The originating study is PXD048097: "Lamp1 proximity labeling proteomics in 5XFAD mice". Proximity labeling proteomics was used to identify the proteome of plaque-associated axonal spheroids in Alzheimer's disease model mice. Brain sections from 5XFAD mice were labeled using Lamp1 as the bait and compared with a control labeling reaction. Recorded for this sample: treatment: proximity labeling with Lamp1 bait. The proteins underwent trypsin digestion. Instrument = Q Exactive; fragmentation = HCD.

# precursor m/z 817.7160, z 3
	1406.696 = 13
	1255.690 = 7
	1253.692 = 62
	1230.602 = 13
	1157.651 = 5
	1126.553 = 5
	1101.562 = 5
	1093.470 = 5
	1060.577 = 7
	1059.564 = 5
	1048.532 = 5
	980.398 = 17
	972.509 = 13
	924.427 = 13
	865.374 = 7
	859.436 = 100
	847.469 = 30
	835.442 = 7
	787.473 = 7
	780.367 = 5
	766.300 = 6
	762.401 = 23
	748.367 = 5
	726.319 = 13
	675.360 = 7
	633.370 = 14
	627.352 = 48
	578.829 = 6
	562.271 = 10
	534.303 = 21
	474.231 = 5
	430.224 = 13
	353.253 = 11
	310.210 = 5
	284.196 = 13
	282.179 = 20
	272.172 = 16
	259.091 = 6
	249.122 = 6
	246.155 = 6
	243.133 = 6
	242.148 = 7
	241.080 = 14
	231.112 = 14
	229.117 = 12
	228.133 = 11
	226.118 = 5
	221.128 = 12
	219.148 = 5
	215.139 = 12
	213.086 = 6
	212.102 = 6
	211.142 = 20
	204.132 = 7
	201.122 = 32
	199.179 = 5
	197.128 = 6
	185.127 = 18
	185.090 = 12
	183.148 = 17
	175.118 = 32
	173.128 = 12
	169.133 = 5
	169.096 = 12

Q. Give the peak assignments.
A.
* 175.118 = y1+
* 219.148 = a2+
* 430.224 = y7++
* 562.271 = y4+
* 675.360 = y5+
* 766.300 = b6+
* 859.436 = y7+
* 865.374 = b7+
* 972.509 = y8+
* 980.398 = b8+
* 1093.470 = b9+
* 1101.562 = y9+
* 1230.602 = y10+

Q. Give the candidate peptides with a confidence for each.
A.
  VFEEM[Oxidation]NVDLQEELPSLWNSR	fairly high

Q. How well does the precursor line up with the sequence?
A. Error in ppm: -6.6 (calculated m/z 817.7214).